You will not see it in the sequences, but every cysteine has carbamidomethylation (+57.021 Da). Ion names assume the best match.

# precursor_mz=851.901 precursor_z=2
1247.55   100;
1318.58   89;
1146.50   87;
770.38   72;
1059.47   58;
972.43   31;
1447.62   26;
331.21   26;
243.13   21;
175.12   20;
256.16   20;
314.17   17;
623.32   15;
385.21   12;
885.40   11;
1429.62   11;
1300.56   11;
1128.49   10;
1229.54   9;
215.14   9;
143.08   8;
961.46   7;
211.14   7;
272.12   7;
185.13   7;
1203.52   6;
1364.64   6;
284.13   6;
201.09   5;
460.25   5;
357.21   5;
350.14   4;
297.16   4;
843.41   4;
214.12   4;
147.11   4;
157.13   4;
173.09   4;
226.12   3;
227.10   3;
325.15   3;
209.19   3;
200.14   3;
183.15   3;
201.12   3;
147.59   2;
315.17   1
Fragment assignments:
175.12 → y1
331.21 → y3
460.25 → y4
623.32 → y5
770.38 → y6
885.40 → y7
972.43 → y8
1059.47 → y9
1146.50 → y10
1247.55 → y11
1318.58 → y12
1447.62 → y13
143.08 → b2
256.16 → b3
385.21 → b4
1429.62 → b14
1128.49 → y10-18
1229.54 → y11-18
1300.56 → y12-18
357.21 → a4
157.13 → internal AL-28
173.09 → internal AT
185.13 → internal AL
201.09 → internal EA
215.14 → internal LE-28
243.13 → internal LE
350.14 → internal SDF
Candidate: AALEATSSSDFYEGVR - 99%
Chemical formula: C73H111N19O28; Explained intensity: 88%; Bond coverage: 14 of 15; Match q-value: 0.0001; Neutral mass: 1701.787 Da

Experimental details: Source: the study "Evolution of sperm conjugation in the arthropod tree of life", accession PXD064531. Experimental condition: organism: Cuerna striata; material: spermatostyles (pooled from several males); extract: SDS-PAGE gel slice, in-gel tryptic digest; fraction: gel slice 3. Proteins were cut into peptides with trypsin. The instrument used was Orbitrap Fusion Lumos.